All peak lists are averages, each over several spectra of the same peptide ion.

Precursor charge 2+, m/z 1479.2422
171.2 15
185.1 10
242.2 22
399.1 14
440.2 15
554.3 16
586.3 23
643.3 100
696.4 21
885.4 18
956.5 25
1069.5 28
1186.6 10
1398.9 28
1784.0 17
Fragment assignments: b5-H2O = 440.2 | b6 = 586.3 | y5 = 643.3 | y7 = 885.4 | y8 = 956.5 | y9 = 1069.5 | y22^2+ = 1186.6 | y12 = 1398.9 | y16 = 1784.0
Ranking:
1) AASDLQSGMVTISAQVEAELAELPLEER [probable, 90%]
PTMs: none
Molecular formula: C125H209N33O47S
Calculated mass: 2956.4699 Da
Bond coverage: 7 of 27
Order not shown by the fragments: A1-Q6, S7-I12, S13-V16, E17-E19, E22-L23, P24-R28

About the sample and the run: Source species: Zea mays. Method used for fragmentation: HCD. Fragments were measured at unit resolution, so match them within 0.5 m/z.